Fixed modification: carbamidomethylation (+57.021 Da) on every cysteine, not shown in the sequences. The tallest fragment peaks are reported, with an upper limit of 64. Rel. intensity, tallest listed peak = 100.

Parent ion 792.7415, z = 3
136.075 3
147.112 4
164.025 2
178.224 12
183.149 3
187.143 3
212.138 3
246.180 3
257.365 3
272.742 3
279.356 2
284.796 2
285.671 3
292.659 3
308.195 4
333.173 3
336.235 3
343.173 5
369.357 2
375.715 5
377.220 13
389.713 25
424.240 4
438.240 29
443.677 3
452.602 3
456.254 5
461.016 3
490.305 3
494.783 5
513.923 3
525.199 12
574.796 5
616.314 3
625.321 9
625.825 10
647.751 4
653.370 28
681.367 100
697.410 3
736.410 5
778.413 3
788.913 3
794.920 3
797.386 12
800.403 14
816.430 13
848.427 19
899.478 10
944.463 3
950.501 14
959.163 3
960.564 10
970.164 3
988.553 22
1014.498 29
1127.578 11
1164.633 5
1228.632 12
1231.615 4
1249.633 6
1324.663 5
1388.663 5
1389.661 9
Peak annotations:
y1 +K 147.112
y2 +V 246.180
y3 +M 377.220
y4 +I 490.305
y6 +YM[+15.9949] 800.403
y7 +V 899.478
y8 +D 1014.498
y9 +I 1127.578
y10 +T 1228.632
y11 +C 1388.663
y14^2+ +PPI 848.427
b3 +GER 343.173
b4 +L 456.254
b6 +PQ 681.367
b7 +P 778.413
b7^2+ 389.713
b8^2+ +P 438.240
b9 +I 988.553
b9^2+ 494.783
b10^2+ +C 574.796
b11 +T 1249.633
b11^2+ 625.321
b14^2+ +IDV 788.913
y6-CH4SO 736.410
y8-CH4SO 950.501
y10-CH4SO 1164.633
y11-CH4SO 1324.663
y14-CH4SO^2+ 816.430
b11-H2O 1231.615
b11-H2O^2+ 616.314
a6 653.370
a9 960.564
int PPI 308.195
int DVYM[+15.9949] 525.199
imm(Y) 136.075
b11^2+ 13C 625.825
Call: GERLPQPPICTIDVYM[+15.9949]IMVK (very strong, 98%)
Modifications: oxidation on M16
Calculated monoisotopic mass: 2375.2051 Da
Error: -1.0 ppm
Share of listed intensity explained: 81%
Backbone bonds with an ion: 15 of 19
Observed mass: 2375.203 Da

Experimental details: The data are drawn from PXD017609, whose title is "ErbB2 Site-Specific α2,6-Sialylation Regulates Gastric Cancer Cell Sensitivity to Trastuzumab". Species sampled: Homo sapiens. Conditions of this sample: material: ErbB2 immunoprecipitate, gel band. Protein digestion was performed with trypsin. MS instrument: Orbitrap Fusion | fragmentation: HCD.